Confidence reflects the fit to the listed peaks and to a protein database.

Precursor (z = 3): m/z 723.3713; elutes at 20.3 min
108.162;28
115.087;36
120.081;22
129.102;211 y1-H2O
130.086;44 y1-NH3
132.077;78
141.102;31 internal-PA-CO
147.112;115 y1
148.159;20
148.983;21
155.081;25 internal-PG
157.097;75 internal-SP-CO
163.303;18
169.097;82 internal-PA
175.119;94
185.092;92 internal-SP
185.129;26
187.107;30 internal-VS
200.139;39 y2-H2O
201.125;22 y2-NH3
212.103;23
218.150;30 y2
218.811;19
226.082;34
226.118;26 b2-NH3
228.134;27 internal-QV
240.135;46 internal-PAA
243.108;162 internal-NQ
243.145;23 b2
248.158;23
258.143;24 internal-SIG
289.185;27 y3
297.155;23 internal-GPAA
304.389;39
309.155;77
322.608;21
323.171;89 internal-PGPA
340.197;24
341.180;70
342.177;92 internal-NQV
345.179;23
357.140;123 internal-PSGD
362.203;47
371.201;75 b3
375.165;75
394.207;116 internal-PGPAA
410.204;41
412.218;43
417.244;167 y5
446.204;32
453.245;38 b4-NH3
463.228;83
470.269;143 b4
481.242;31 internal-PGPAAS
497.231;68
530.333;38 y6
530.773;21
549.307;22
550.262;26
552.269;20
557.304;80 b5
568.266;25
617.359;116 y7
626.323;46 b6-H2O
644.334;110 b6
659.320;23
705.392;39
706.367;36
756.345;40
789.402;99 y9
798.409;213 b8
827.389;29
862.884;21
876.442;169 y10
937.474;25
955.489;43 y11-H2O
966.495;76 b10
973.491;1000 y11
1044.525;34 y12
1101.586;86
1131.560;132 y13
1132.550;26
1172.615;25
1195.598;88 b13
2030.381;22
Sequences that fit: {"KNQVSSPGPAASAPSGDSIGAAAK": 0.99}
Formula: C90H150N28O34
Error: +2.4 ppm
Share of listed intensity explained: 73%
Cleavages seen: 18 of 23
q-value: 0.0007
From protein: Peridinin-chlorophyll a-binding protein (PCP, A0A2U8YM09)
Observed mass: 2167.092 Da

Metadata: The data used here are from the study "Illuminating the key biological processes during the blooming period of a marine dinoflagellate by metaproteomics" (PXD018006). Sample species: Prorocentrum donghaiense. Sample details: material: cells (field phytoplankton); setting: coastal sea, dinoflagellate bloom area; extract: tryptic peptides, high-pH reversed-phase fraction. Protease used: trypsin. Instrument: Q Exactive HF (fragmentation by HCD).